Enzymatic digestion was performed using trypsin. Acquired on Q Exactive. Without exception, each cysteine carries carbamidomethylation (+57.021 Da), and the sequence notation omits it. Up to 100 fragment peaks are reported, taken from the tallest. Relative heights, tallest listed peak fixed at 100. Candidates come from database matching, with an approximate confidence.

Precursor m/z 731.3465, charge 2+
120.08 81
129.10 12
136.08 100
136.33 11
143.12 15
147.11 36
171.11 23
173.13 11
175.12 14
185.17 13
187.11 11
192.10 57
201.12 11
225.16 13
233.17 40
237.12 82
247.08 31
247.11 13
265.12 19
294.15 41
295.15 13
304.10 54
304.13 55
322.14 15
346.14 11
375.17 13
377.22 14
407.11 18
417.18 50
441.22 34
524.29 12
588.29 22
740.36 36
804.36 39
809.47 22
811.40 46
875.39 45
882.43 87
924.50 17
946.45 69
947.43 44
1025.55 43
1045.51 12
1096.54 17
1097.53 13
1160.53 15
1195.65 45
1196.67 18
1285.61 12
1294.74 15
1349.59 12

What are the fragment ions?
  147.11 y1
  294.15 y2
  441.22 y3
  588.29 y4
  804.36 y6
  875.39 y7
  946.45 y8
  1045.51 y9
  1160.53 y10
  171.11 b2
  417.18 b4
  129.10 y1-H2O
  377.22 y3-CH4SO
  524.29 y4-CH4SO
  740.36 y6-CH4SO
  811.40 y7-CH4SO
  882.43 y8-CH4SO
  1096.54 y10-CH4SO
  143.12 a2
  304.10 GMD internal
  346.14 MDV internal
  120.08 immonium F

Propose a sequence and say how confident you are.
IGMDVAASEFFM(ox)K - 99%

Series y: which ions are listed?
y1, y2, y3, y4, y6, y7, y8, y9 and y10.

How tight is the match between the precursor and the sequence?
By calculation the m/z is 731.3413, which means an error of +7.2 ppm.